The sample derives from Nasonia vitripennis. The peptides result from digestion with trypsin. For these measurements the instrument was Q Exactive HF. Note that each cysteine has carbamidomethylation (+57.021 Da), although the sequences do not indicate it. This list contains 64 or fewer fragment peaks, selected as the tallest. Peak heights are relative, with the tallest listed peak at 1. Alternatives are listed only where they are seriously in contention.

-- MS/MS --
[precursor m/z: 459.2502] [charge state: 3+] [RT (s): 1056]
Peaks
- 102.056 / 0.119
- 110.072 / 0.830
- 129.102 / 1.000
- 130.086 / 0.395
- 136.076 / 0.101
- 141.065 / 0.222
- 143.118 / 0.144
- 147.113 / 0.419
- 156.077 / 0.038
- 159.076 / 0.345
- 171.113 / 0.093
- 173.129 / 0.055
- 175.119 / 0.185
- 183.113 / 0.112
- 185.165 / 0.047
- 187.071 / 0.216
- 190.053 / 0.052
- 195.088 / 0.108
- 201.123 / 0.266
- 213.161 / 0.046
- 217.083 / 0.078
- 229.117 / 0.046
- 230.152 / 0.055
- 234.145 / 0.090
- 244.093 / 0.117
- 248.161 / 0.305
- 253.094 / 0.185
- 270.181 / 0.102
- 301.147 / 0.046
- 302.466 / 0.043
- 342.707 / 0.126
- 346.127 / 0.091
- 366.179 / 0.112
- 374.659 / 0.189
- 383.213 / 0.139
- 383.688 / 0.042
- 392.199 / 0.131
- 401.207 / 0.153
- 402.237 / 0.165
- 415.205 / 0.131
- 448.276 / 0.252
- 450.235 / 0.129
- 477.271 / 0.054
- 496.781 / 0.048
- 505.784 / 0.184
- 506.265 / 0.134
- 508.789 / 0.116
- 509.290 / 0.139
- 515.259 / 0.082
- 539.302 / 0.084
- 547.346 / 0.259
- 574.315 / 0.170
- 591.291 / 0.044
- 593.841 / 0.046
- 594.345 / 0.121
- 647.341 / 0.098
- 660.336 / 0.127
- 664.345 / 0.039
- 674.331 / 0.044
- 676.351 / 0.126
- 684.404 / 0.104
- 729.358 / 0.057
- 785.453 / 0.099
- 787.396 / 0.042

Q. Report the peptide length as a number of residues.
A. It has 13 residues.

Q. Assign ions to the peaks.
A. 147.113 = y1, 248.161 = y2, 448.276 = y4, 547.346 = y5, 684.404 = y6, 342.707 = y6^2, 785.453 = y7, 477.271 = y9^2, 505.784 = y10^2, 574.315 = y11^2, 383.213 = y11^3, 229.117 = b2, 366.179 = b3, 591.291 = b6, 415.205 = b8^2, 515.259 = b10^2, 129.102 = y1-H2O, 130.086 = y1-NH3, 230.152 = y2-H2O, 496.781 = y10-H2O^2, 674.331 = b7-H2O, 201.123 = a2, 195.088 = int HG, 253.094 = int DH, 110.072 = imm(H)

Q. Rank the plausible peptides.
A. LDHGPATHVTVTK
Confidence: very strong